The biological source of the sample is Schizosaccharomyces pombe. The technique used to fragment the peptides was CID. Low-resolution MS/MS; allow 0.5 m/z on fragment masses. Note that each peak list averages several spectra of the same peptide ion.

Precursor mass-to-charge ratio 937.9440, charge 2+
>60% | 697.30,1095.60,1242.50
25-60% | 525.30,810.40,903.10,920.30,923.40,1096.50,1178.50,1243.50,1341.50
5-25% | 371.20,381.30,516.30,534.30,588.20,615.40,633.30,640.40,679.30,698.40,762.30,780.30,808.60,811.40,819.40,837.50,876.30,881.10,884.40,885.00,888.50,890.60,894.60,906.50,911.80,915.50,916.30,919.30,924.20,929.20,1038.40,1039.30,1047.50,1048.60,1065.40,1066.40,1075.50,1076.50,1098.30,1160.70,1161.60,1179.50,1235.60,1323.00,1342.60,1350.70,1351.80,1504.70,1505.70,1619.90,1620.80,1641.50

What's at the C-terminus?
Residue: lysine (K).

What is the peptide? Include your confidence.
SPADYVFGDIIGDGSFSK (prob. 99%)

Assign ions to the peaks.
{"1242.50": "y_12", "697.30": "y_7", "1095.60": "y_11", "1243.50": "y_12 isotope", "1341.50": "y_13", "923.40": "y_9", "1178.50": "b_11", "810.40": "y_8", "1096.50": "y_11 isotope", "525.30": "y_5", "633.30": "b_6", "1038.40": "y_10", "1350.70": "b_13", "762.30": "b_7-H2O", "1342.60": "y_13 isotope", "1179.50": "b_11 isotope", "1065.40": "b_10", "780.30": "b_7", "640.40": "y_6", "1504.70": "y_14", "811.40": "y_8 isotope", "615.40": "b_6-H2O", "698.40": "y_7 isotope", "1351.80": "b_13 isotope", "1047.50": "b_10-H2O", "1066.40": "b_10 isotope", "929.20": "prec-H2O^2+", "906.50": "y_9-NH3", "1048.60": "b_10-H2O isotope", "371.20": "b_4", "534.30": "b_5", "1039.30": "y_10 isotope", "894.60": "y_17^2+", "1619.90": "y_15", "1641.50": "b_16", "679.30": "y_7-H2O", "516.30": "b_5-H2O", "1620.80": "y_15 isotope", "1505.70": "y_14 isotope", "819.40": "b_8-H2O", "1235.60": "b_12", "837.50": "b_8", "381.30": "y_3"}

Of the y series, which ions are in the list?
y3, y5, y6, y7, y8, y9, y10, y11, y12, y13, y14, y15 and y17.

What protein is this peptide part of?
Serine/threonine-protein kinase ppk21 (ppk21, Q9Y7J6), residues 51 to 68.